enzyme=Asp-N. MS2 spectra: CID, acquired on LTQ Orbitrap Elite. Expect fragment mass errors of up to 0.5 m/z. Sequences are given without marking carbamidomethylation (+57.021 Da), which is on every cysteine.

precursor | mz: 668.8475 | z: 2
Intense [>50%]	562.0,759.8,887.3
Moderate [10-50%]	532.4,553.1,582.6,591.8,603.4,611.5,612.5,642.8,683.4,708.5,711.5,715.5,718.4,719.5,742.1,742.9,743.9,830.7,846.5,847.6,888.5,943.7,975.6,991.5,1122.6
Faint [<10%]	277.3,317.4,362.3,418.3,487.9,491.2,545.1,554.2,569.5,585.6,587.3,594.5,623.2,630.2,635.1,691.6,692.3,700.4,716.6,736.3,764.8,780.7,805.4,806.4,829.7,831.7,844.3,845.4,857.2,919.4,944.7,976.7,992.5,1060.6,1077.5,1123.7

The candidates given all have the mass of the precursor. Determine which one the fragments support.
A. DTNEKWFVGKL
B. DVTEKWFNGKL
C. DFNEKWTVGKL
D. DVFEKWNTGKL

DVFEKWNTGKL (D).

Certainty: very strong
Peaks accounted for:
mz,ion
317.4,y3
362.3,b3
418.3,y4
491.2,b4
532.4,y5
562.0,y9++
603.4,b10++
611.5,y10++
700.4,y6-H2O
718.4,y6
719.5,y6 13C
805.4,b6
846.5,y7
847.6,y7 13C
919.4,b7
975.6,y8
976.7,y8 13C
1060.6,b9-NH3
1077.5,b9
1122.6,y9
1123.7,y9 13C